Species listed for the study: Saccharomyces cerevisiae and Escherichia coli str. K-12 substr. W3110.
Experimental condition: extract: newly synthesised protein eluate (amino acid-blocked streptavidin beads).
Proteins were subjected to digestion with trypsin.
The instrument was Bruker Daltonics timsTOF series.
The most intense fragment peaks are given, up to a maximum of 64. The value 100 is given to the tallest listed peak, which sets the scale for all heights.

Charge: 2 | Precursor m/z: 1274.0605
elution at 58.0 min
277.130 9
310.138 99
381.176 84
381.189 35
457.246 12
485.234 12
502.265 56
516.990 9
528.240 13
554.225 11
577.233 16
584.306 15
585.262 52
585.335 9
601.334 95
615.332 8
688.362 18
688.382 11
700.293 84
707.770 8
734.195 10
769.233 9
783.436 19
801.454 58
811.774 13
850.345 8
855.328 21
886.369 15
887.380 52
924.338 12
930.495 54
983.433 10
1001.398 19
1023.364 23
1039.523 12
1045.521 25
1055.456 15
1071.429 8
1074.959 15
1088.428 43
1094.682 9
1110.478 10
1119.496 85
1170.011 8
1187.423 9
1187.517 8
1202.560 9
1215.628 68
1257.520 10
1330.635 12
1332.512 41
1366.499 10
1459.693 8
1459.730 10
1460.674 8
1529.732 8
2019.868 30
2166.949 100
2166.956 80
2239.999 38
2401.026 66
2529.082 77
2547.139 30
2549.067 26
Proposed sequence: QYPIVSIEDGLDESDWDGFAYQ - 0.99
Chemical formula: C115H159N25O41
Calculated monoisotopic mass: 2546.1125 Da
Share of listed intensity explained: 58%
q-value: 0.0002
Source protein: Enolase (eno, P0A6Q1)
Organism: Escherichia coli
Measured neutral mass: 2546.106 Da
Order not fixed by the main ion series: Q1-I4, G10-L11
Annotated peaks: 310.138 [y2] | 381.176 [y3] | 528.240 [y4] | 585.262 [y5] | 700.293 [y6] | 886.369 [y7] | 1001.398 [y8] | 1088.428 [y9] | 1332.512 [y11] | 502.265 [b4] | 601.334 [b5] | 688.362 [b6] | 801.454 [b7] | 930.495 [b8] | 1045.521 [b9] | 1215.628 [b11] | 1330.635 [b12] | 1459.693 [b13] | 2019.868 [b18] | 2166.949 [b19] | 2401.026 [b21] | 485.234 [b4-NH3] | 584.306 [b5-NH3] | 783.436 [b7-H2O]